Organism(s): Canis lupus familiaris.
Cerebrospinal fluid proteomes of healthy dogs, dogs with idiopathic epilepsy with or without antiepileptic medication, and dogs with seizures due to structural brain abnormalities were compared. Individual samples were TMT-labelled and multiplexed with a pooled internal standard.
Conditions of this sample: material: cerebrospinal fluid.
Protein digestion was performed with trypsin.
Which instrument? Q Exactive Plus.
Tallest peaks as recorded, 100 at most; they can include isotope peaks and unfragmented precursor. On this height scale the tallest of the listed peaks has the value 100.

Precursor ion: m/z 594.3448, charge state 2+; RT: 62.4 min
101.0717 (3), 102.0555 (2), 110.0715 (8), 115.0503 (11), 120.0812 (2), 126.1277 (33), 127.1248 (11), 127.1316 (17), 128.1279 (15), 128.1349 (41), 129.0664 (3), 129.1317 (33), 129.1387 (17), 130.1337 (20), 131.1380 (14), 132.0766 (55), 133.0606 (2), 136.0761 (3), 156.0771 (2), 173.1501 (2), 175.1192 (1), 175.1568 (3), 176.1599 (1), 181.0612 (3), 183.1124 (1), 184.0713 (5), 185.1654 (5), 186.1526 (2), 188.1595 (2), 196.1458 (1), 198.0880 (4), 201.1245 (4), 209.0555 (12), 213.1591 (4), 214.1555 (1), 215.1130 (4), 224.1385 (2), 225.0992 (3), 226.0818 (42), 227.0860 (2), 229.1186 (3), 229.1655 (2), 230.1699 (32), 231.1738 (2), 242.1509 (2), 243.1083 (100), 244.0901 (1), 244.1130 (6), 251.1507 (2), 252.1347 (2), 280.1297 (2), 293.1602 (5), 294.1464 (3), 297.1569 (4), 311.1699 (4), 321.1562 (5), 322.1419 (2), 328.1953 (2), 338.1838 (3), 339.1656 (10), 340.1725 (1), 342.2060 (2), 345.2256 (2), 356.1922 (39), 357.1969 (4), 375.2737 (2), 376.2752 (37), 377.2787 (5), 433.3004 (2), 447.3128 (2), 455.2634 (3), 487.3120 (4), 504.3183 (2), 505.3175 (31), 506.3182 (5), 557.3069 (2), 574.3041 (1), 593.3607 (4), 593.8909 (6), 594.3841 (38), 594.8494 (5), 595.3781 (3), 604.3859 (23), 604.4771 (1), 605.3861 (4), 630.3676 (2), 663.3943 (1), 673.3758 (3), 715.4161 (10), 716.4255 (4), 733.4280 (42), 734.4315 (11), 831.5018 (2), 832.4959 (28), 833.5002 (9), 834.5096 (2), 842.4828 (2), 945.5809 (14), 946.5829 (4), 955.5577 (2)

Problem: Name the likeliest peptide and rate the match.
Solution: NQLVEVEK(tmt)
Assignment confidence: secure
Lower-ranked matches: none close

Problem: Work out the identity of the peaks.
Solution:
101.0717 imm(Q)
102.0555 imm(E)
126.1277 reporter ion
127.1248 reporter ion
127.1316 reporter ion
128.1279 reporter ion
128.1349 reporter ion
129.1317 reporter ion
129.1387 reporter ion
130.1337 reporter ion
131.1380 reporter ion
185.1654 int. LV-CO
201.1245 int. VE-CO
213.1591 int. LV
214.1555 int. QL-CO
215.1130 a2
225.0992 b2-H2O
226.0818 b2-NH3
227.0860 b2-NH3 isotope
229.1186 int. VE
230.1699 intact tag
231.1738 intact tag isotope
242.1509 int. QL
243.1083 b2
244.1130 b2 isotope
328.1953 a3
338.1838 b3-H2O
339.1656 b3-NH3
340.1725 b3-NH3 isotope
356.1922 b3
357.1969 b3 isotope
376.2752 y1
377.2787 y1 isotope
455.2634 b4
487.3120 y2-H2O
505.3175 y2
506.3182 y2 isotope
604.3859 y3
605.3861 y3 isotope
715.4161 y4-H2O
716.4255 y4-H2O isotope
733.4280 y4
734.4315 y4 isotope
832.4959 y5
833.5002 y5 isotope
834.5096 y5 2nd isotope
945.5809 y6
946.5829 y6 isotope

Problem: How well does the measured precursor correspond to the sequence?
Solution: The theoretical m/z is 594.3453, which gives an error of -0.8 ppm.

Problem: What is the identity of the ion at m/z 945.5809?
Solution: The peak at m/z 945.5809 belongs to y6, i.e. the last 6 residues (LVEVEK), charge 1+.

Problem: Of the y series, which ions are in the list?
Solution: y1, y2, y3, y4, y5 and y6.